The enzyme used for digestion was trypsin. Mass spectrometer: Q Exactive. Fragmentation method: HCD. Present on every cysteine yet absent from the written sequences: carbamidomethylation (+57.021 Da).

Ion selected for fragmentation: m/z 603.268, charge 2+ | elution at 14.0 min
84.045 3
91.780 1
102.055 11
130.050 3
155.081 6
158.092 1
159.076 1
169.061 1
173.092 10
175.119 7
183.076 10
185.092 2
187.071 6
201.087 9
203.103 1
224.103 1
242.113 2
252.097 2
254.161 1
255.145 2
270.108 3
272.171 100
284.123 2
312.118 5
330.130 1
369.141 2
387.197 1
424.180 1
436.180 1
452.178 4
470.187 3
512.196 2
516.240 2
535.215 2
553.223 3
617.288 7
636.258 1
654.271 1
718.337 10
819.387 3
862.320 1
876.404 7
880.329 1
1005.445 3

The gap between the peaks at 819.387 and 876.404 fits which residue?
For a gap of 57.017, the match is glycine (G), with residue mass 57.021.

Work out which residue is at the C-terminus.
Arginine (R)

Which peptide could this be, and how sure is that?
1) EAEGTTTEDPR	secure

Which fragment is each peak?
m/z 175.119: y1
m/z 272.171: y2
m/z 387.197: y3
m/z 516.240: y4
m/z 617.288: y5
m/z 718.337: y6
m/z 819.387: y7
m/z 876.404: y8
m/z 1005.445: y9
m/z 201.087: b2
m/z 330.130: b3
m/z 158.092: y1-NH3
m/z 254.161: y2-H2O
m/z 255.145: y2-NH3
m/z 183.076: b2-H2O
m/z 312.118: b3-H2O
m/z 369.141: b4-H2O
m/z 470.187: b5-H2O
m/z 102.055: a1
m/z 173.092: a2
m/z 159.076: int(GT)
m/z 169.061: int(EG-H2O)
m/z 185.092: int(TT-H2O)
m/z 187.071: int(EG)
m/z 203.103: int(TT)
m/z 84.045: E-H2O immonium

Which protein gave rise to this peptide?
Protein MGARP (Mgarp, Q8VI64), residues 232 to 242.